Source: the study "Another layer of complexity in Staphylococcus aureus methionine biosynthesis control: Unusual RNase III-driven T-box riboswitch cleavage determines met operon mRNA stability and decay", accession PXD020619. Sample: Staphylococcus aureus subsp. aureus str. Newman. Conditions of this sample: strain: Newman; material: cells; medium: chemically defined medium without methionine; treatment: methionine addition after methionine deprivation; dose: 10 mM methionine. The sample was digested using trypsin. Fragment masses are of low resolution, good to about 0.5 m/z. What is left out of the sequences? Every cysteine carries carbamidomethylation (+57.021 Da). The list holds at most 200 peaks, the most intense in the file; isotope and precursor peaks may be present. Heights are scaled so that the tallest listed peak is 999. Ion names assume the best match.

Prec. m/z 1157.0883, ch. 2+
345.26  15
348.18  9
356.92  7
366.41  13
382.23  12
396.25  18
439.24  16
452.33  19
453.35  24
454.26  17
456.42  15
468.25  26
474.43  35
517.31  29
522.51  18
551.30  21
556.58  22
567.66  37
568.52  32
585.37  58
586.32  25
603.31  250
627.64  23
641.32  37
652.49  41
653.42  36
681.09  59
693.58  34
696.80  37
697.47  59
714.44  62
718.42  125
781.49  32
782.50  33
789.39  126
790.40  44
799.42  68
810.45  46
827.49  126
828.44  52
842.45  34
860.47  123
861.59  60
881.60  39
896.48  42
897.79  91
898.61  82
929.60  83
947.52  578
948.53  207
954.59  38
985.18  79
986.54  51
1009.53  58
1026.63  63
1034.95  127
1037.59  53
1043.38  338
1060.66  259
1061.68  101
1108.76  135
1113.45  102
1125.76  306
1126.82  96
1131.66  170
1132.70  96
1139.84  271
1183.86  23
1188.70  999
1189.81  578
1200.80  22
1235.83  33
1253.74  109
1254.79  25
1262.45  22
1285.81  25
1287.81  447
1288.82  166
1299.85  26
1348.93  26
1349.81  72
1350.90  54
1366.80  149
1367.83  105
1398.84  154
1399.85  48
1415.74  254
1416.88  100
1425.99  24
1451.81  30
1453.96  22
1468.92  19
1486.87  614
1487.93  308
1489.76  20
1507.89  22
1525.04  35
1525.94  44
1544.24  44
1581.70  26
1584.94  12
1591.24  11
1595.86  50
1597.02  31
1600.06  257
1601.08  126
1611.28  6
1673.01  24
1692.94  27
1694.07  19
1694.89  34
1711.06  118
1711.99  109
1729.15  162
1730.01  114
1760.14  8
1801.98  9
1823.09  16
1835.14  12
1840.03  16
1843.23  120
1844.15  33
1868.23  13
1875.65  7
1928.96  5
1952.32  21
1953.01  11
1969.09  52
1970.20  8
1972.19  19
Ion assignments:
474.43,y4
603.31,y5 +E
718.42,y6 +D
789.39,y7 +A
860.47,y8 +A
947.52,y9 +S
1060.66,y10 +I
1131.66,y11 +A
1188.70,y12 +G
1287.81,y13 +V
1415.74,y14 +Q
1486.87,y15 +A
1600.06,y16 +I
1729.15,y17 +E
1043.38,y20++ +NKN
714.44,b6
827.49,b7 +I
1026.63,b9 +AQ
1125.76,b10 +V
1253.74,b12 +GA
1366.80,b13 +I
1453.96,b14 +S
1525.04,b15 +A
1595.86,b16 +A
1711.06,b17 +D
1840.03,b18 +E
1969.09,b19 +E
842.45,y8-H2O
929.60,y9-H2O
1398.84,y14-NH3
453.35,b4-H2O
697.47,b6-NH3
810.45,b7-NH3
881.60,b8-NH3
1009.53,b9-NH3
1108.76,b10-NH3
1235.83,b12-H2O
1348.93,b13-H2O
1349.81,b13-NH3
1507.89,b15-NH3
1692.94,b17-H2O
790.40,y7 isotope
828.44,b7 isotope
861.59,y8 isotope
948.53,y9 isotope
1061.68,y10 isotope
1126.82,b10 isotope
1132.70,y11 isotope
1189.81,y12 isotope
1254.79,b12 isotope
1288.82,y13 isotope
1350.90,b13-NH3 isotope
1367.83,b13 isotope
1399.85,y14-NH3 isotope
1416.88,y14 isotope
1487.93,y15 isotope
1597.02,b16 isotope
1601.08,y16 isotope
1730.01,y17 isotope
1970.20,b19 isotope
Candidate: VENKNEIAQVGAISAADEEIGR, 99%
Protein: Chaperonin GroEL (groEL, A6QIM7); Position in protein: 137-158; Protein's organism: Staphylococcus aureus; Neutral mass: 2312.162 Da; Order not shown by the fragments: V1-E2, N3-N5, I20-R22